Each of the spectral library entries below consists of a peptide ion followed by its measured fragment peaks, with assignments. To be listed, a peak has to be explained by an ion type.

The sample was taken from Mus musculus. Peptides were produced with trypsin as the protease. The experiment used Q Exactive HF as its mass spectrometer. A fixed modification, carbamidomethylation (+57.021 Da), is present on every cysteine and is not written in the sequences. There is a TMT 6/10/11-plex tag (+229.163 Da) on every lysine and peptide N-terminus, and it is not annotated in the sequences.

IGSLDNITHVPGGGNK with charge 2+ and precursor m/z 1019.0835
110.072	125	imm H
230.170	768	intact tag
315.259	107	a1
343.254	122	b1
376.276	193	y1
400.276	60	b2
487.308	101	b3
547.342	45	y3
600.394	51	b4
604.364	52	y4
661.385	71	y5
715.420	295	b5
741.414	55	y6-NH3
758.437	999	y6
829.463	249	b6
857.505	143	y7
914.554	77	a7
942.546	128	b7
1025.588	107	b8-H2O
1043.595	165	b8
1095.617	37	y9
1152.658	93	a9
1162.643	41	b9-H2O
1163.637	44	b9-NH3
1180.656	164	b9
1279.724	40	b10
ID confidence: 99%

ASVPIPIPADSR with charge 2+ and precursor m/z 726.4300
112.088	56	imm R-NH3
158.093	100	y1-NH3
175.119	217	y1
183.149	185	PI-CO internal
211.145	154	PI internal
230.170	673	intact tag
245.125	62	y2-NH3
262.151	999	y2
273.213	148	a1
284.124	176	PAD internal
301.208	273	b1
308.197	55	PIP internal
360.245	133	a2
370.229	72	b2-H2O
371.157	47	PADS internal
388.240	626	b2
459.313	289	a3
469.298	64	b3-H2O
487.308	536	b3
528.242	183	y5-NH3
545.269	127	y5
584.362	101	b4
669.452	73	a5
697.446	259	b5
738.381	45	y7-NH3
755.406	206	y7
965.543	349	y9
1151.646	68	y11
ID confidence: 99%